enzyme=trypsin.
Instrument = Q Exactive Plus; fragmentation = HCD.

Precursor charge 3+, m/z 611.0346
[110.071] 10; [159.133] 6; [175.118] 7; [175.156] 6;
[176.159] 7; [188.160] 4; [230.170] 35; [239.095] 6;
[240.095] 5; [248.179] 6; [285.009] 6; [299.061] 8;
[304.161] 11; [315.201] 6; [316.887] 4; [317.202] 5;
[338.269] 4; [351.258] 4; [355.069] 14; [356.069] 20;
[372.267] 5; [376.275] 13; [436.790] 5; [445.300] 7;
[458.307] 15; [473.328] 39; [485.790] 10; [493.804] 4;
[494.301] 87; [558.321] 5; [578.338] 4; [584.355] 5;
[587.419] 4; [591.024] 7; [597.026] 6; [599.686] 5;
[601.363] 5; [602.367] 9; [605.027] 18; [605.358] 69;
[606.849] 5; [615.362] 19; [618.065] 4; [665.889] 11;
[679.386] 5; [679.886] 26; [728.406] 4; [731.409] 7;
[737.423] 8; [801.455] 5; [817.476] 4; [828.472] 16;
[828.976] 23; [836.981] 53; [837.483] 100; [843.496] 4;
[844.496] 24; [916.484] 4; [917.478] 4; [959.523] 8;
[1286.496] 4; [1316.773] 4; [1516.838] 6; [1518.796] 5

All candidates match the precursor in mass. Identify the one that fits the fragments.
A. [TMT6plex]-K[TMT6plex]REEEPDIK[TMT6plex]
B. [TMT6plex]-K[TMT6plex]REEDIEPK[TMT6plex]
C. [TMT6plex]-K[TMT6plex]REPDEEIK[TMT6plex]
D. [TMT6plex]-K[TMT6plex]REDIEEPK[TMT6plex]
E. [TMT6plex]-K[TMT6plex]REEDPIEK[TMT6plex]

Option: D; peptide: [TMT6plex]-K[TMT6plex]REDIEEPK[TMT6plex]. Series b and y, matched ions: 6 for A, 10 for B, 6 for C, 13 for D and 6 for E.

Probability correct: 99%
Fragment matches: 230.170 is tag ion; 372.267 is b2++; 376.275 is y1; 436.790 is b3++; 473.328 is y2; 485.790 is b4-NH3++; 494.301 is b4++; 584.355 is y3-H2O; 587.419 is b1; 602.367 is y3; 605.027 is prec-H2O+++; 605.358 is prec-NH3+++; 606.849 is b6-NH3++; 615.362 is b6++; 679.886 is b7++; 728.406 is b8++; 731.409 is y4; 844.496 is y5; 959.523 is y6